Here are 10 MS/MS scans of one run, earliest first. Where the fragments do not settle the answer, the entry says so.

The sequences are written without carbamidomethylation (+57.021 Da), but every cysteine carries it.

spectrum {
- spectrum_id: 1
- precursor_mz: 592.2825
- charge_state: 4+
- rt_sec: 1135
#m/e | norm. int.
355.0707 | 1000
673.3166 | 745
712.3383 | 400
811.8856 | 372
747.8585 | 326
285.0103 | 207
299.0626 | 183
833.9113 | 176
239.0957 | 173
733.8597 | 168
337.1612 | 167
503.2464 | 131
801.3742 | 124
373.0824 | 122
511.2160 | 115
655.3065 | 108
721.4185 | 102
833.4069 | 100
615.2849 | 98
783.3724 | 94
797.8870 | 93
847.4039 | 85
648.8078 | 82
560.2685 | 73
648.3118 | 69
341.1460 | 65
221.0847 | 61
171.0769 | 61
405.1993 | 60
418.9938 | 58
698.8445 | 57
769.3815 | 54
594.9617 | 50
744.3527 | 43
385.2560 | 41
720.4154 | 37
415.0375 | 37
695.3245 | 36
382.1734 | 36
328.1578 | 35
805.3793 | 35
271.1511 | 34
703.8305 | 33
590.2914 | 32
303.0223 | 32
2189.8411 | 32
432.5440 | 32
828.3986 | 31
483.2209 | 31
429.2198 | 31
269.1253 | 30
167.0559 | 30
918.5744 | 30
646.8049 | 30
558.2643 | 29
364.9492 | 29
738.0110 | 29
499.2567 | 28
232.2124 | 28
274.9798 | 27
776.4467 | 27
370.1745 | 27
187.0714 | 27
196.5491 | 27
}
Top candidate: GGRGETGP(ox)AGRPGEAGAAGAP(ox)GP(ox)GGEK - outside chance, 25%; else GGRGETGPAGRP(ox)GEAGAAGAP(ox)GP(ox)GGEK - outside chance, 10%; else other - favoured, 65%
Same sequence; the site is what is uncertain.
Labelled peaks for the first candidate:
* 503.2464 = y5
* 560.2685 = y6
* 673.3166 = y7
* 337.1612 = y7^2+
* 744.3527 = y8
* 801.3742 = y9
* 271.1511 = b3
* 558.2643 = b6
* 615.2849 = b7
* 648.3118 = b14^2+
* 432.5440 = b14^3+
* 712.3383 = b16^2+
* 747.8585 = b17^2+
* 783.3724 = b18^2+
* 811.8856 = b19^2+
* 847.4039 = b20^2+
* 655.3065 = y7-18
* 328.1578 = y7-18^2+
* 703.8305 = b16-17^2+
* 171.0769 = int(GP(ox))
* 187.0714 = int(GE)
* 341.1460 = int(P(ox)GP(ox)G)
* 483.2209 = int(PGEAGA)
* 648.8078 = b14^2+ isotope

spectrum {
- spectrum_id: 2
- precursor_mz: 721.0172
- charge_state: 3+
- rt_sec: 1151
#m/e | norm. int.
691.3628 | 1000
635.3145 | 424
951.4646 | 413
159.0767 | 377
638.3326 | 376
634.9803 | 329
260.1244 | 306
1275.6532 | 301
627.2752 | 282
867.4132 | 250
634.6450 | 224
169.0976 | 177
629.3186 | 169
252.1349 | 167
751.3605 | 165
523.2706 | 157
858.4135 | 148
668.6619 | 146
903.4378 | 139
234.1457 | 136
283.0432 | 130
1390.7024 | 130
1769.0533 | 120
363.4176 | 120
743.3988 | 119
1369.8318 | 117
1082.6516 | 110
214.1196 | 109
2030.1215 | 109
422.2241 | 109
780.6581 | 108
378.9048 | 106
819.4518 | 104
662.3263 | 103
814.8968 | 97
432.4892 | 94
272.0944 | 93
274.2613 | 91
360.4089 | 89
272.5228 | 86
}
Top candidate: SATPASQQN(deam)GPGSTGKPATSTSK - probable, 90%
Bonds covered: 9 of 22; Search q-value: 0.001; From protein: THO complex subunit 2 (THOC2, A0A671YRM5)
Labelled peaks:
* 234.1457 = y2
* 422.2241 = y4
* 523.2706 = y5
* 691.3628 = y7
* 819.4518 = y8
* 1275.6532 = y14
* 638.3326 = y14^2+
* 867.4132 = y18^2+
* 951.4646 = y20^2+
* 634.6450 = y20^3+
* 159.0767 = b2
* 260.1244 = b3
* 629.3186 = y14-18^2+
* 751.3605 = y16-17^2+
* 814.8968 = y17-18^2+
* 858.4135 = y18-18^2+
* 169.0976 = int(PA)
* 627.2752 = int(PASQQN(deam))
* 634.9803 = y20^3+ isotope
* 635.3145 = y20^3+ 2nd isotope

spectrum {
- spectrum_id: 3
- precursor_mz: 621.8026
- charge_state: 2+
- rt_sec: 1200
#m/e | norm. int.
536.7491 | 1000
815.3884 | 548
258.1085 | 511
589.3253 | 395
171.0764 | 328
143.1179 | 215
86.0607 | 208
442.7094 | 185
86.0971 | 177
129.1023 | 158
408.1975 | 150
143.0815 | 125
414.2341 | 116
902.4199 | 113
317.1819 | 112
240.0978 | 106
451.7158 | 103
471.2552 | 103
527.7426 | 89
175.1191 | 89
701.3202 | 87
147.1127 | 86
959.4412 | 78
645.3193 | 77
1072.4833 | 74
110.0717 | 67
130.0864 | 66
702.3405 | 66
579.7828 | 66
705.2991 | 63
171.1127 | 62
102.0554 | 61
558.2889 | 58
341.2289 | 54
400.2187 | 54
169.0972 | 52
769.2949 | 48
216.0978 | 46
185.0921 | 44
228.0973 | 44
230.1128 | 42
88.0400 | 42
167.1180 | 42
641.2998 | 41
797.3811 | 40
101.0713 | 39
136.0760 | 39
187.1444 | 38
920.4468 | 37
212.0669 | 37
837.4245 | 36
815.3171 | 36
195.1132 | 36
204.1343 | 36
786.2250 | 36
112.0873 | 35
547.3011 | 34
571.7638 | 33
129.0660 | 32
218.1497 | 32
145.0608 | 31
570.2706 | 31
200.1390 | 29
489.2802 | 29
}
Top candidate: GLP(ox)GSP(ox)GSSGPP(ox)GK - probable, 90%
Bonds covered: 12 of 13; From protein: Collagen, type I, alpha 2 (COL1A2, A0A671TPX8)
Labelled peaks:
* 147.1127 = y1
* 204.1343 = y2
* 317.1819 = y3
* 414.2341 = y4
* 471.2552 = y5
* 558.2889 = y6
* 645.3193 = y7
* 702.3405 = y8
* 815.3884 = y9
* 408.1975 = y9^2+
* 902.4199 = y10
* 451.7158 = y10^2+
* 959.4412 = y11
* 1072.4833 = y12
* 536.7491 = y12^2+
* 171.1127 = b2
* 129.1023 = y1-18
* 130.0864 = y1-17
* 797.3811 = y9-18
* 442.7094 = y10-18^2+
* 527.7426 = y12-18^2+
* 143.1179 = a2
* 143.0815 = int(P(ox)G-28)
* 145.0608 = int(GS)
* 171.0764 = int(P(ox)G)
* 240.0978 = int(P(ox)GS-18)
* 258.1085 = int(P(ox)GS)
* 86.0971 = immonium L/I

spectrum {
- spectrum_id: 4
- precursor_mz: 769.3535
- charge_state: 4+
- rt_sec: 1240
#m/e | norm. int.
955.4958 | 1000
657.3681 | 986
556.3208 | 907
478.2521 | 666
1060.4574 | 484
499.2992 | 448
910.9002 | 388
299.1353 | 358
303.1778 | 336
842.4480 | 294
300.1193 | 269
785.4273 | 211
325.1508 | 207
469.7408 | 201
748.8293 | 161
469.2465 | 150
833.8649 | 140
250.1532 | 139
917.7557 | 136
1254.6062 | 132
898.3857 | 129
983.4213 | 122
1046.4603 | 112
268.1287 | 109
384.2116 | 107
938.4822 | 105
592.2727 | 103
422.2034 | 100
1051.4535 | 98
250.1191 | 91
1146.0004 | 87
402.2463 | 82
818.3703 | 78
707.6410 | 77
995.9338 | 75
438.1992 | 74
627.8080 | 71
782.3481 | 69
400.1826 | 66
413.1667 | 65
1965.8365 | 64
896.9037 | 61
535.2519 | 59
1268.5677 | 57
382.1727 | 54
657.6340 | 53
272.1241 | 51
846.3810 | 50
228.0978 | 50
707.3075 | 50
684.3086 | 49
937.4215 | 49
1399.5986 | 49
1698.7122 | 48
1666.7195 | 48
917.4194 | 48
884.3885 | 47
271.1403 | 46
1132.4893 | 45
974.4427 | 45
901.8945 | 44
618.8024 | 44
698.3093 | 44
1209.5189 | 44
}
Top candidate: GPP(ox)GPP(ox)GPP(ox)GSQGHTGHAGEP(ox)GEP(ox)GQTGPVGAR - favoured, 70%; else other - outside chance, 30%
Labelled peaks:
* 303.1778 = y3
* 402.2463 = y4
* 499.2992 = y5
* 250.1532 = y5^2+
* 556.3208 = y6
* 657.3681 = y7
* 785.4273 = y8
* 842.4480 = y9
* 955.4958 = y10
* 478.2521 = y10^2+
* 1254.6062 = y13
* 627.8080 = y13^2+
* 917.4194 = y29^3+
* 268.1287 = b3
* 325.1508 = b4
* 422.2034 = b5
* 535.2519 = b6
* 592.2727 = b7
* 1268.5677 = b14
* 782.3481 = b17^2+
* 846.3810 = b19^2+
* 910.9002 = b20^2+
* 995.9338 = b22^2+
* 1060.4574 = b23^2+
* 707.3075 = b23^3+
* 1209.5189 = b26^2+
* 384.2116 = y8-18^2+
* 469.2465 = y10-18^2+
* 469.7408 = y10-17^2+
* 618.8024 = y13-18^2+
* 250.1191 = b3-18
* 901.8945 = b20-18^2+
* 1051.4535 = b23-18^2+
* 299.1353 = int(P(ox)GQ)
* 300.1193 = int(GEP(ox))
* 400.1826 = int(P(ox)GQT)
* 413.1667 = int(P(ox)GEP(ox))
* 438.1992 = int(P(ox)GPP(ox)G)
* 707.6410 = b23^3+ isotope
* 917.7557 = y29^3+ isotope

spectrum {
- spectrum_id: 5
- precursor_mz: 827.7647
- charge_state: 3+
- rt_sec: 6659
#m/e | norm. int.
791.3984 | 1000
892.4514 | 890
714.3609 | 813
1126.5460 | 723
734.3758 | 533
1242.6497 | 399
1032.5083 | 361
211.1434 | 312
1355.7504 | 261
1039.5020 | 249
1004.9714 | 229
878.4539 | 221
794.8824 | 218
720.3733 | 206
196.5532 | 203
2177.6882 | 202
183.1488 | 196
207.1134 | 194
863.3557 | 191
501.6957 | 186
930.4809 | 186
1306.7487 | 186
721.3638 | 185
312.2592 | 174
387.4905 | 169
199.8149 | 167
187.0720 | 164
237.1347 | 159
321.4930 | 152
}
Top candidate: AGN(deam)ALVGHPDVPLISFTGSTATAQR - favoured, 75%; else other - outside chance, 25%
Labelled peaks:
* 734.3758 = y7
* 791.3984 = y8
* 892.4514 = y9
* 1039.5020 = y10
* 1126.5460 = y11
* 721.3638 = b8
* 1032.5083 = b11
* 1242.6497 = b13
* 1355.7504 = b14
* 183.1488 = int(PL-28)
* 187.0720 = int(N(deam)A)
* 211.1434 = int(PL)

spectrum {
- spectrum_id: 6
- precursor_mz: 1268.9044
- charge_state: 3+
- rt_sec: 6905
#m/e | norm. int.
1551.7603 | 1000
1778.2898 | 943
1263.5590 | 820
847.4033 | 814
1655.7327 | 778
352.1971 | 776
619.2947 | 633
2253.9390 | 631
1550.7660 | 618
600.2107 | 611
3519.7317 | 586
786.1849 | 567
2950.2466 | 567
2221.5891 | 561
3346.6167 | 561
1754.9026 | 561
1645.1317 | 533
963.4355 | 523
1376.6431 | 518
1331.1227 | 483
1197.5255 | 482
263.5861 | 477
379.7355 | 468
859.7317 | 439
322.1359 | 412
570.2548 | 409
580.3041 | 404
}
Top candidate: IHTVEAWDGKDGQLPEEEDYDLSDVDLDDDLEK via the M+1 peak - uncertain, 60%; else other - uncertain, 40%
Labelled peaks:
* 619.2947 = y5
* 847.4033 = y7
* 1263.5590 = y11
* 1376.6431 = y12
* 2253.9390 = y19
* 352.1971 = b3
* 580.3041 = b5
* 1550.7660 = b14
* 2950.2466 = y26-17
* 600.2107 = int(PEEED)
* 1551.7603 = b14 isotope

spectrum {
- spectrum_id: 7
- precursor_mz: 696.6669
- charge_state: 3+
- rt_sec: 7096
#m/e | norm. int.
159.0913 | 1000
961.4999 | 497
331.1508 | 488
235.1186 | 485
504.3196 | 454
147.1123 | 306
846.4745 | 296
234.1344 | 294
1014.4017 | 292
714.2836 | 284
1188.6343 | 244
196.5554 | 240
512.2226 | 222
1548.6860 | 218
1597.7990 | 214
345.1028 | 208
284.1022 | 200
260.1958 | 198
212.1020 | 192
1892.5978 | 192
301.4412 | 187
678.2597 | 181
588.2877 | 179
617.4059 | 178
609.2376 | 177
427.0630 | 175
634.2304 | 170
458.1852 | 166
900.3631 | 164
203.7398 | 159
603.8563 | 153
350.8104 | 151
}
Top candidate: HPNYN(deam)SWNIDNDIMLIK - probable, 90%
Bonds covered: 11 of 16; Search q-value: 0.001
Labelled peaks:
* 147.1123 = y1
* 260.1958 = y2
* 504.3196 = y4
* 617.4059 = y5
* 846.4745 = y7
* 961.4999 = y8
* 1188.6343 = y10
* 235.1186 = b2
* 512.2226 = b4
* 714.2836 = b6
* 900.3631 = b7
* 1014.4017 = b8
* 331.1508 = b3-18
* 609.2376 = b5-18
* 212.1020 = int(PN)
* 345.1028 = int(DND)
* 458.1852 = int(IDND)
* 159.0913 = immonium W

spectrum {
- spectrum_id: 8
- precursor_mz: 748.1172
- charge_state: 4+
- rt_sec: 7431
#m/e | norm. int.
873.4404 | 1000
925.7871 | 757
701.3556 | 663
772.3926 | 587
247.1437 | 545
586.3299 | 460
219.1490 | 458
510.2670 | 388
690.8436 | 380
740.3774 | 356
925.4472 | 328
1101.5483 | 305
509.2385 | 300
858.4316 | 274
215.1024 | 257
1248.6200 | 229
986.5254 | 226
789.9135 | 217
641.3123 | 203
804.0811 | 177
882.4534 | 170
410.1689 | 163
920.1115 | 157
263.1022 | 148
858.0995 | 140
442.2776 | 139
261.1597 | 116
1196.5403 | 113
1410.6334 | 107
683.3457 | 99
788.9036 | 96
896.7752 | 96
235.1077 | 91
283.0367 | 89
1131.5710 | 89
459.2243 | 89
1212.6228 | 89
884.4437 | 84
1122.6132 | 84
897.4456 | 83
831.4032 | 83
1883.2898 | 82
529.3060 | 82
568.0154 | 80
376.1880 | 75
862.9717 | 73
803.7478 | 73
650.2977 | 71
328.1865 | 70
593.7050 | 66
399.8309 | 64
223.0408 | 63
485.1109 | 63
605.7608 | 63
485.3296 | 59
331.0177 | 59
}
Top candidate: DVSDYFNRDLGQVVVFDATNTTAERR via the M+1 peak - probable, 90%
Bonds covered: 10 of 25; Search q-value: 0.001
Labelled peaks:
* 510.2670 = y9^2+
* 641.3123 = y11^2+
* 690.8436 = y12^2+
* 740.3774 = y13^2+
* 789.9135 = y14^2+
* 882.4534 = y16^2+
* 1131.5710 = y20^2+
* 803.7478 = y21^3+
* 858.0995 = y22^3+
* 925.4472 = y24^3+
* 215.1024 = b2
* 1410.6334 = b12
* 873.4404 = y16-18^2+
* 804.0811 = y21^3+ isotope
* 858.4316 = y22^3+ isotope
* 925.7871 = y24^3+ isotope

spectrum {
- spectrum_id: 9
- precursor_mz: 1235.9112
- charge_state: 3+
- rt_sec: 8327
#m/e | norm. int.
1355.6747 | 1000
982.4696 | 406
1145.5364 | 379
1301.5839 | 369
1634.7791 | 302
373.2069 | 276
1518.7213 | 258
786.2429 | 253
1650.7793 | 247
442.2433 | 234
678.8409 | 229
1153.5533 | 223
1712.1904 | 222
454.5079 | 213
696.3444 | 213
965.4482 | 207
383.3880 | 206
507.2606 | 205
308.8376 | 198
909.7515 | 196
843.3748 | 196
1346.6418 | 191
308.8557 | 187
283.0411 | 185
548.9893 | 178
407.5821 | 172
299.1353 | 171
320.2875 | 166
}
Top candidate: VLSTNTDGQVEFVSTMEAYDYPIYGTQWHPEK - uncertain, 60%; else other - uncertain, 40%
Labelled peaks:
* 373.2069 = y3
* 696.3444 = y5
* 982.4696 = y8
* 1145.5364 = y9
* 1355.6747 = y11
* 1518.7213 = y12
* 965.4482 = y8-17

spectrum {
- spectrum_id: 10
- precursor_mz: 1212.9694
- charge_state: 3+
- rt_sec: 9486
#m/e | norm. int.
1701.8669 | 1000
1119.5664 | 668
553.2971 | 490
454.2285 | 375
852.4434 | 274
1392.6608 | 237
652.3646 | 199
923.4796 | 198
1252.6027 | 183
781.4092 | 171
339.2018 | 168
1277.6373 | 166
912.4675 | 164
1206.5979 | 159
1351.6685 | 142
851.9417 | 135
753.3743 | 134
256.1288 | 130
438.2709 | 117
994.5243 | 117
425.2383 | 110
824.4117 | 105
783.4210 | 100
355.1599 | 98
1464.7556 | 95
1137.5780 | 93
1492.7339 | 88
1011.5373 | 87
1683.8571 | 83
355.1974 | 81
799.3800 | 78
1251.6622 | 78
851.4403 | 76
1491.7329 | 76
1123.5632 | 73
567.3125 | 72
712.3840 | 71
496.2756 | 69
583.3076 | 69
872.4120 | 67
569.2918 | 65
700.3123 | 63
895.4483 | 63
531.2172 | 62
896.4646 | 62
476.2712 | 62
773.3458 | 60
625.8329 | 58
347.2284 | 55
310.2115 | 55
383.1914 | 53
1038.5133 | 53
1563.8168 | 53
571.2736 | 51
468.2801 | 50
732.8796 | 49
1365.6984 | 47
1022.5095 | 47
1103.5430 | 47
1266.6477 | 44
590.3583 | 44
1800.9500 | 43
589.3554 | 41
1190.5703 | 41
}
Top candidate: VDPAAVVEAAAEEVLVTATVPLVDASPGNFDLEVTK - favoured, 75%; else other - outside chance, 25%
Labelled peaks:
* 347.2284 = y3
* 476.2712 = y4
* 589.3554 = y5
* 1022.5095 = y9
* 1119.5664 = y10
* 1206.5979 = y11
* 1277.6373 = y12
* 1392.6608 = y13
* 1491.7329 = y14
* 1701.8669 = y16
* 1800.9500 = y17
* 383.1914 = b4
* 454.2285 = b5
* 553.2971 = b6
* 652.3646 = b7
* 781.4092 = b8
* 852.4434 = b9
* 923.4796 = b10
* 994.5243 = b11
* 1123.5632 = b12
* 1252.6027 = b13
* 1351.6685 = b14
* 1464.7556 = b15
* 1563.8168 = b16
* 1683.8571 = y16-18
* 355.1974 = a4
* 256.1288 = int(ASP)
* 310.2115 = int(VPL)
* 339.2018 = int(PAAV)
* 355.1599 = int(DPAA)
* 425.2383 = int(PLVD)
* 438.2709 = int(PAAVV)
* 496.2756 = int(PLVDA)
* 531.2172 = int(PGNFD)
* 567.3125 = int(PAAVVE)
* 583.3076 = int(PLVDAS)
* 1492.7339 = y14 isotope

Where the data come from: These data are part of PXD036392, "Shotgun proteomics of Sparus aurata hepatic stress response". Sample organism: Sparus aurata. Peptides were produced with trypsin as the protease. Instrument: Q Exactive.